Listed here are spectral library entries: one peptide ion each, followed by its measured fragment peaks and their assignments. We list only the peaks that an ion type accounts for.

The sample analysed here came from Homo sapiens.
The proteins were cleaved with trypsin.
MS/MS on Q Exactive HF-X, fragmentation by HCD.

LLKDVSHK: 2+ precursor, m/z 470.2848
72.081 <9>[imm(V)]  84.081 <44>[imm(K-NH3)]  86.097 <100>[imm(L/I)]  101.108 <7>[imm(K)]  110.071 <27>[imm(H)]
129.102 <79>[y1-H2O]  130.087 <12>[y1-NH3]  147.113 <25>[y1]  199.180 <62>[a2]  227.174 <14>[b2]
242.185 <6>[internal LK]  284.172 <8>[y2]  348.194 <8>[y6-H2O++]  348.689 <10>[y6-NH3++]  357.201 <21>[y6++]
371.206 <7>[y3]  404.738 <5>[y7-H2O++]  413.740 <10>[y7++]  452.257 <4>[y4-H2O]  567.286 <10>[y5-H2O]
585.297 <20>[y5]  695.383 <5>[y6-H2O]  713.392 <31>[y6]  826.473 <6>[y7]
ID confidence: confident, 99%

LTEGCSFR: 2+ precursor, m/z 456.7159
74.061 <6>[imm(T)]  84.045 <6>[imm(E-H2O)]  86.097 <100>[imm(L/I)]  102.056 <8>[imm(E)]  112.087 <2>[imm(R-NH3)]
120.081 <13>[imm(F)]  158.092 <2>[y1-NH3]  175.119 <10>[y1]  187.144 <29>[a2]  197.128 <10>[b2-H2O]
203.102 <6>[internal TE-CO]  213.086 <2>[internal TE-H2O]  215.139 <12>[b2]  231.098 <4>[internal TE]  305.161 <2>[y2-NH3]
322.188 <2>[y2]  326.169 <1>[b3-H2O]  392.191 <1>[y3-NH3]  409.219 <3>[y3]  512.228 <3>[y4]
569.250 <22>[y5]  680.282 <3>[y6-H2O]  698.293 <29>[y6]  799.338 <14>[y7]
ID confidence: confident, 99%

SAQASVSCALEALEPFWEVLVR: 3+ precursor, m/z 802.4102
173.092 <3>[internal EA-CO]  175.119 <13>[y1]  185.128 <6>[internal AL]  187.108 <2>[internal SV]  200.103 <4>[internal AQ]
201.087 <2>[internal EA]  215.139 <3>[internal LE-CO]  217.133 <13>[internal PF-CO]  243.134 <11>[internal LE]  245.128 <8>[internal PF]
262.085 <2>[internal SCA]  274.186 <6>[y2]  287.134 <13>[b3]  296.161 <1>[internal ALE-H2O]  314.171 <7>[internal ALE]
358.171 <10>[b4]  375.170 <2>[internal SCAL]  385.205 <3>[internal ALEA]  387.271 <6>[y3]  427.194 <3>[b5-H2O]
431.206 <2>[internal PFW]  445.205 <7>[b5]  486.342 <8>[y4]  523.295 <18>[y8++]  526.261 <10>[b6-H2O]
544.269 <5>[b6]  560.251 <6>[internal EPFW]  613.296 <2>[b7-H2O]  615.384 <12>[y5]  631.313 <2>[b7]
659.318 <2>[internal PFWEV]  716.305 <2>[b8-H2O]  787.332 <6>[b9-H2O]  805.347 <9>[b9]  900.421 <3>[b10-H2O]
918.440 <6>[b10]  948.528 <11>[y7]  1029.462 <3>[b11-H2O]  1045.582 <100>[y8]  1100.500 <3>[b12-H2O]
1118.512 <5>[b12]  1156.615 <3>[y9-H2O]  1174.624 <22>[y9]  1287.704 <10>[y10]  1358.753 <6>[y11]
1487.778 <3>[y12]
ID confidence: confident, 99%

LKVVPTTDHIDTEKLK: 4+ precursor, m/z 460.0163
129.102 <100>[y1-H2O]  130.086 <13>[y1-NH3]  147.113 <25>[y1]  242.186 <10>[b2]  260.196 <22>[y2]
341.254 <3>[b3]  440.322 <4>[b4]  466.578 <7>[y12+++]  492.278 <5>[y8++]  600.315 <6>[y10++]
650.836 <5>[y11++]  651.339 <6>[y11++ iso1]  690.354 <7>[y12-H2O++]  699.360 <9>[y12++]  733.400 <5>[y6]
ID confidence: confident, 99%